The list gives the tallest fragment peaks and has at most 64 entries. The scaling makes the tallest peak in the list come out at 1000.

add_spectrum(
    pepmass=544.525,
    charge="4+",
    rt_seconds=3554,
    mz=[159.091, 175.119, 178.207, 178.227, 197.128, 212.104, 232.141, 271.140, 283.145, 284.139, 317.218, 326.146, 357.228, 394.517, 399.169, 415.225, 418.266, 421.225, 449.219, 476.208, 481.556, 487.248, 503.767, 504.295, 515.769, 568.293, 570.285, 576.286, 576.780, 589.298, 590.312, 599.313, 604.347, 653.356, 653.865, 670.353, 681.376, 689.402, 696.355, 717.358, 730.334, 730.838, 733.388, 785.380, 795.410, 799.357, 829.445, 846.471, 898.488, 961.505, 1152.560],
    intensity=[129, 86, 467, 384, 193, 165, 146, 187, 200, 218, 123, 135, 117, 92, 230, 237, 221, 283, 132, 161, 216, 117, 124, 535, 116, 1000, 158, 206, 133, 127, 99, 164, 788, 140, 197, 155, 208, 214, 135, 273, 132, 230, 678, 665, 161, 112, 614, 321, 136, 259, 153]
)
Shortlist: {"QLAQYHAK[GG]DPNNLFM[Oxidation]VR": "90%"}
Modified residues: a diglycine remnant of ubiquitin on K8 and oxidation on M15
Elemental formula: C95H147N29O28S
Monoisotopic mass: 2174.0691 Da
Intensity explained: 22%
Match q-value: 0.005
Species: Homo sapiens
Stretches of unproven order: Q1-D9, P10-N12, M15-V16
Explained peaks: y1 (175.119), y3-CH4SO (357.228), y3 (421.225), y8 2+ (503.767), y4-CH4SO (504.295), y4 (568.293), b9-H2O 2+ (576.286), b9-NH3 2+ (576.780), y5 (681.376)

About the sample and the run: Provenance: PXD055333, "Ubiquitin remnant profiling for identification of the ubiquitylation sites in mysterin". Sample source (organism): Homo sapiens. Sample conditions: strain: HEK293T; material: cells; genotype: mysterin wild type overexpression; extract: K-ε-GG ubiquitin remnant peptide enrichment. The proteins had been digested by trypsin. Instrument: Orbitrap Fusion Lumos; fragmentation: HCD.